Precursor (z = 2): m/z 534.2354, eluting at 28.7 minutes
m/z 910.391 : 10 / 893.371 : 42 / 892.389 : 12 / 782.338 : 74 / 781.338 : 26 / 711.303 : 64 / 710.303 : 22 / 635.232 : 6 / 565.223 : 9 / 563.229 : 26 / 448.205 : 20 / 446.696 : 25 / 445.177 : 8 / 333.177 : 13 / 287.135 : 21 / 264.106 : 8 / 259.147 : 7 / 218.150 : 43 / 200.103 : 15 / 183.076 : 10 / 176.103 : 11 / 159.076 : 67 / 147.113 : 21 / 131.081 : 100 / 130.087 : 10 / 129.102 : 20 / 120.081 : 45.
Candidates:
1. SAQAFDDDAK [high]
Theoretical neutral mass: 1066.4567 Da; Precursor error: -0.4 ppm; Intensity explained: 61%; Protein match: Transferrin receptor-like dimerisation domain-containing protein (RvY_00737-1, A0A1D1UHG8); Position in protein: 73-82; Species: Ramazzottius varieornatus; Observed mass: 1066.456 Da
Labelled peaks: 120.081 F immonium, 129.102 y1-H2O, 130.087 y1-NH3, 131.081 a2, 147.113 y1, 159.076 b2, 200.103 internal AQ, 218.150 y2, 287.135 b3, 333.177 y3, 448.205 y4, 563.229 y5, 710.303 y6, 781.338 y7

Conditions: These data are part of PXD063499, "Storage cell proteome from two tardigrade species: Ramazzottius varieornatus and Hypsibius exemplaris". Organisms in this study: Ramazzottius varieornatus and Hypsibius exemplaris. Conditions of this sample: material: storage cells; treatment: starved 48 h. Cleaved with trypsin. Run on Orbitrap Exploris 480, fragmented with HCD.